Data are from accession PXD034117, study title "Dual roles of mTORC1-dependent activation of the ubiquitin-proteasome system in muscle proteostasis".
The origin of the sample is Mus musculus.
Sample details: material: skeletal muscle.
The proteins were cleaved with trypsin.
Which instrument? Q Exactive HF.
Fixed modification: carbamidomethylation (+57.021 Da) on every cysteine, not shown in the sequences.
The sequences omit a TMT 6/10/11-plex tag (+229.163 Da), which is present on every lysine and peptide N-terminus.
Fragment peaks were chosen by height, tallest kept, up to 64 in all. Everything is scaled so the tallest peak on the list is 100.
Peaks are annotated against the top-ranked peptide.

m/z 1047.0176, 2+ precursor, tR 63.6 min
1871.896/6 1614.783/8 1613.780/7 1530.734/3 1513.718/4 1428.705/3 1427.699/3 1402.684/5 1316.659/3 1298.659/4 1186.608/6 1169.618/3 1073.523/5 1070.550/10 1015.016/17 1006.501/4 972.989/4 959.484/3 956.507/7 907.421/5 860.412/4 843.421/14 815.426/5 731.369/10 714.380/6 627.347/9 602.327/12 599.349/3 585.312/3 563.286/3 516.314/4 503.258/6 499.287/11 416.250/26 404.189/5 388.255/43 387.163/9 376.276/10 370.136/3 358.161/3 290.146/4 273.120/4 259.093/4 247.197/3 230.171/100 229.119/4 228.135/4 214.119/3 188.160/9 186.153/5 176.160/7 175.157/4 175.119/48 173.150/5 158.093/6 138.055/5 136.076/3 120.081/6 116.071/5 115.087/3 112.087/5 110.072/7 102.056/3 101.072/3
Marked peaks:
Imm-Q: 101.072
Imm-E: 102.056
Imm-R-NH3: 112.087
y1-NH3: 158.093
y1: 175.119
cleaved tag: 230.171
y2-NH3: 273.120
y2: 290.146
int. VEE: 358.161
y3-NH3: 387.163
a1: 388.255
y3: 404.189
b1: 416.250
b2-CH4SO: 499.287
y4: 503.258
b2: 563.286
y5: 602.327
b3-CH4SO: 627.347
b4-CH4SO: 714.380
y6: 731.369
b5-CH4SO: 843.421
y7: 860.412
b5: 907.421
b6-CH4SO: 956.507
y8: 959.484
p-CH4SO^2: 1015.016
b7-CH4SO: 1070.550
y9: 1073.523
b8-CH4SO: 1169.618
y10: 1186.608
b9-CH4SO: 1298.659
y12: 1402.684
b10-CH4SO: 1427.699
b10-CH4SO+i: 1428.705
y13-NH3: 1513.718
y13: 1530.734
y14-CH4SO: 1613.780
y14-CH4SO+i: 1614.783
Match: WM(+15.99)QSELNVEEVVNDR
Assignment confidence: 99%
Modifications: oxidation on M2 | Calculated monoisotopic mass: 2092.0098 Da | Error: +5.2 ppm | Share of listed intensity explained: 78% | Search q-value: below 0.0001 | From protein: Protein MIX23 (Mix23, Q8R3Q6) | Location: 111-125 | Organism: Mus musculus | Precursor neutral mass: 2092.021 Da